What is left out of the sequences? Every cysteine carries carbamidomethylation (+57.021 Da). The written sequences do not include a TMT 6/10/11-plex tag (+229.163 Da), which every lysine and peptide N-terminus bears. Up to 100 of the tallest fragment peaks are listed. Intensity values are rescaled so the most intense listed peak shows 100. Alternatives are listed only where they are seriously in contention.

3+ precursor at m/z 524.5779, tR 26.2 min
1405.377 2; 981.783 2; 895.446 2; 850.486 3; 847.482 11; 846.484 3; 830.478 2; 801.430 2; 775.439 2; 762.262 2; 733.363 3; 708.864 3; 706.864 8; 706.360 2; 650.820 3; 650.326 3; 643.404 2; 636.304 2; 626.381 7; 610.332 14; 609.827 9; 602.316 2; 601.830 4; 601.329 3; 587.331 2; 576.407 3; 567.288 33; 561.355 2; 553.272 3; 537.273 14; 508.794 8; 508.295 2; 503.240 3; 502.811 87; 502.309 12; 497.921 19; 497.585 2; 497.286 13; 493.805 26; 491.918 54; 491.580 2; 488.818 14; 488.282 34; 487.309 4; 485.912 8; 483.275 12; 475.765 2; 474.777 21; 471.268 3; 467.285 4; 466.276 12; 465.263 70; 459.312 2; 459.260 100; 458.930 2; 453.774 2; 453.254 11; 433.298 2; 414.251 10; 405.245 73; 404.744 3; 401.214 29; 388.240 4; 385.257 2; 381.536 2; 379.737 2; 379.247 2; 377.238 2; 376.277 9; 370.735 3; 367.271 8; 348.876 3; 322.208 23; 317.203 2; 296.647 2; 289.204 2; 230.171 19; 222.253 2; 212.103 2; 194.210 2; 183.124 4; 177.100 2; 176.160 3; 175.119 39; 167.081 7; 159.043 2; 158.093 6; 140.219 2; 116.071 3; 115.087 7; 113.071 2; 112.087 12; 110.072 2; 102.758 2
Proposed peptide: SAVRPS[Phospho]PS[Phospho]PER
Estimated confidence: 99%
Mods: phosphorylation on S6 and phosphorylation on S8; Elemental formula: C57[13C]4H105N18[15N]O25P2; Calculated monoisotopic mass: 1570.7109 Da; Error: +0.6 ppm; Bonds covered: 7 of 10; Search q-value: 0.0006; From protein: Serine/arginine repetitive matrix protein 2 (Srrm2, Q8BTI8); Organism: Mus musculus; Order not shown by the fragments: S6-S8, P9-E10
Peak assignments: y1 (175.12), y3 (401.21), b1 (317.20), b2 (388.24), b3 (487.31), b4 (643.40), b4(2+) (322.21), b5(2+) (370.74), y1-NH3 (158.09), y5-H3PO4 (567.29), b4-NH3 (626.38), b6-H3PO4(2+) (405.25), b7-H3PO4(2+) (453.77), b8-H3PO4(2+) (537.27), a1 (289.20), a3 (459.31), prec-H3PO4(3+) (491.92), imm. R-NH3 (112.09), tag ion (230.17)

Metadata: The sample was taken from Mus musculus. Sample details: material: liver; extract: phosphopeptides (IMAC enrichment). For digestion, trypsin was used. Instrument and fragmentation method: Q Exactive Plus, HCD.